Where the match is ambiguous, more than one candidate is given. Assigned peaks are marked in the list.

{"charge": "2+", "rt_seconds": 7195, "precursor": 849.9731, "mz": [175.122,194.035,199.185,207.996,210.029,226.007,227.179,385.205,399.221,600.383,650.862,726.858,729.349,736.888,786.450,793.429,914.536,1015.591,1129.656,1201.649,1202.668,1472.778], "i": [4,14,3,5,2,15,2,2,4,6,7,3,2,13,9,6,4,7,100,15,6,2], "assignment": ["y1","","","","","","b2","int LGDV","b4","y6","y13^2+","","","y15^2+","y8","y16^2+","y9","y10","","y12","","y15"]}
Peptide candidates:
- ILGDVADTKADAAIAVR (confident, 99%)
Modified residues: none
Molecular formula: C73H127N21O25
Error: +0.3 ppm
Cleavages seen: 9 of 16
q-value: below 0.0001
Protein match: Amino acid ABC transporter, periplasmic binding protein (PP_3593, Q88GX4)
Location: 197-213
Species: Pseudomonas putida
Residues the ladder does not order: G3-D4, A6-D7, A10-D11, A12-V16

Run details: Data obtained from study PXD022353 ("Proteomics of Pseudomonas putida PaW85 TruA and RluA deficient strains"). Source species: Pseudomonas putida KT2440. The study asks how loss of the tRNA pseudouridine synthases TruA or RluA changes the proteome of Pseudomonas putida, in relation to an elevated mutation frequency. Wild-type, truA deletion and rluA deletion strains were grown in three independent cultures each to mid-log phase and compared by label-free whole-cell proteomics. Enzyme used for proteolysis: trypsin. The mass spectrometer used for acquisition was LTQ Orbitrap XL.